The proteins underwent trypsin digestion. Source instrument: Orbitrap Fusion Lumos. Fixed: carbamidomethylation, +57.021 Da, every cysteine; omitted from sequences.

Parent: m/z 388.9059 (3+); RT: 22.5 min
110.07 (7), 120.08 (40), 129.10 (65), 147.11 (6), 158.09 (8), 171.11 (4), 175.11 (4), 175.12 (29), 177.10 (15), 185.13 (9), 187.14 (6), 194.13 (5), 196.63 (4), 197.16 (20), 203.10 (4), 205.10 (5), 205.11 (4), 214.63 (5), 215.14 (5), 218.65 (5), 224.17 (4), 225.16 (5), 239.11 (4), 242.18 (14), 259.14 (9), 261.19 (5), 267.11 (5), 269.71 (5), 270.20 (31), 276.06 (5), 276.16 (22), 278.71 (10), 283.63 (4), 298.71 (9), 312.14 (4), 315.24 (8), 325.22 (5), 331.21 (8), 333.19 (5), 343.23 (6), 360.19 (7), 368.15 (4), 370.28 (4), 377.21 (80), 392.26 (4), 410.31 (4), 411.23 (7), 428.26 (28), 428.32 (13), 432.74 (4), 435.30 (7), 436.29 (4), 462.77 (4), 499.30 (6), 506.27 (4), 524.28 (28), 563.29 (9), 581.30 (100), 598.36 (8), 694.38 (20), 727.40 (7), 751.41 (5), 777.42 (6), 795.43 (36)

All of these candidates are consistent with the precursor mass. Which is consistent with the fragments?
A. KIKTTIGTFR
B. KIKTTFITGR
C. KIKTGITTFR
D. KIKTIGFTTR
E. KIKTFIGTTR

Candidate D, KIKTIGFTTR. Totals of matched b and y ions: 6 for A, 6 for B, 6 for C, 9 for D and 7 for E.

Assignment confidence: high
Ion assignments: imm. F = 120.08, y1-NH3 = 158.09, int IG = 171.11, int TT-CO = 175.11, y1 = 175.12, int GF-CO = 177.10, int TI-CO = 187.14, int TT = 203.10, int GF = 205.10, int TI = 215.14, b2-H2O = 224.17, b2-NH3 = 225.16, b2 = 242.18, y2-NH3 = 259.14, y2 = 276.16, int IKT-H2O = 325.22, int IKT = 343.23, y3-NH3 = 360.19, b3 = 370.28, y3 = 377.21, y4-H2O = 506.27, y4 = 524.28, y5-H2O = 563.29, y5 = 581.30, y6 = 694.38, y7-H2O = 777.42, y7 = 795.43